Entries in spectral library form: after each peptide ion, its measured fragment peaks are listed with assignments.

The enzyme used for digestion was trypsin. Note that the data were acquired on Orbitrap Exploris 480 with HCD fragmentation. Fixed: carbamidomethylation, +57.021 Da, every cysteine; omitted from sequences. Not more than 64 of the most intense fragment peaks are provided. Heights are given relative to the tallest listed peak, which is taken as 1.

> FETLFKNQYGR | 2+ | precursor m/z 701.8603
101.071: 0.25 = imm Q; 102.055: 0.32 = imm E;
110.071: 0.40; 120.081: 0.85 = imm F;
129.102: 1.00; 133.043: 0.10;
136.076: 0.17 = imm Y; 143.118: 0.12;
147.113: 0.11; 171.113: 0.11;
175.119: 0.21 = y1; 183.149: 0.11;
187.108: 0.11; 187.143: 0.10;
242.151: 0.09; 249.123: 0.29 = a2;
277.118: 0.43 = b2; 285.133: 0.16;
286.139: 0.36; 304.161: 0.19;
357.213: 0.14; 360.155: 0.21 = b3-H2O;
362.204: 0.10; 378.166: 0.38 = b3;
385.208: 0.18; 449.234: 0.10;
456.738: 0.12 = y7++; 469.255: 0.11;
473.239: 0.13 = b4-H2O; 513.280: 0.10 = y8++;
523.262: 0.10 = y4; 563.803: 0.54 = y9++;
572.328: 0.09; 572.661: 0.10;
597.315: 0.11; 628.325: 0.18 = y10++;
637.304: 0.51 = y5; 647.340: 0.09;
648.332: 0.20; 666.336: 0.10;
684.351: 0.22; 692.019: 0.11;
692.351: 0.11; 692.860: 0.21 = precursor-H2O++;
693.349: 0.31 = precursor-NH3++; 735.371: 0.15;
749.355: 0.12; 759.373: 0.10;
762.354: 0.15; 765.400: 0.58 = y6;
775.361: 0.11; 776.380: 0.21;
778.382: 0.10; 821.894: 0.10;
822.391: 0.11; 875.415: 0.09;
879.410: 0.12; 887.423: 0.19;
904.443: 0.25; 912.467: 0.84 = y7;
986.952: 0.11; 1017.534: 0.22;
1025.551: 0.27 = y8; 1126.601: 0.37 = y9
Confidence: confident, 99%

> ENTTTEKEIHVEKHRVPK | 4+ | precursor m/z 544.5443
101.071: 0.08; 102.055: 0.32 = a1;
110.072: 0.16 = imm H; 129.102: 0.48 = y1-H2O;
130.087: 0.05 = y1-NH3; 133.043: 0.05;
136.076: 0.06; 147.113: 0.07 = y1;
157.097: 0.07; 181.061: 0.07;
199.071: 0.06; 203.102: 0.05 = internal TT;
216.098: 0.05 = a2; 217.082: 0.05;
226.083: 0.13 = b2-H2O; 244.093: 0.06 = b2;
244.165: 0.08 = y2; 377.227: 0.08 = y9+++;
382.747: 0.05 = y6++; 414.918: 0.09 = y10+++;
483.774: 0.06 = y16++++; 496.805: 0.11 = y8++;
500.628: 0.06 = y12+++; 515.762: 0.05;
516.008: 0.05; 526.777: 0.05;
527.029: 0.06; 531.035: 0.07;
531.283: 0.19; 531.534: 0.10;
535.274: 0.06; 535.539: 0.21;
535.787: 0.57; 536.037: 0.49;
537.643: 0.08; 540.042: 0.84 = precursor-H2O++++;
540.292: 1.00 = precursor-NH3++++; 562.791: 0.06;
563.281: 0.11; 565.335: 0.14 = y9++;
571.319: 0.05; 571.664: 0.06;
577.331: 0.17 = y14+++; 577.662: 0.28 = y14+++ 13C;
605.339: 0.06; 611.012: 0.26 = y15+++;
627.321: 0.06; 636.397: 0.06 = y5;
639.028: 0.07; 644.694: 0.24 = y16+++;
671.346: 0.06; 671.690: 0.06;
677.026: 0.11 = b17+++; 680.004: 0.05;
680.357: 0.06; 682.711: 0.05 = y17+++;
683.040: 0.12 = y17+++ 13C; 686.395: 0.08 = y11++;
686.694: 0.07; 687.353: 0.05;
750.450: 0.09 = y12++; 844.412: 0.06;
865.492: 0.05 = y14++; 915.410: 0.05 = b8-H2O
Confidence: confident, 99%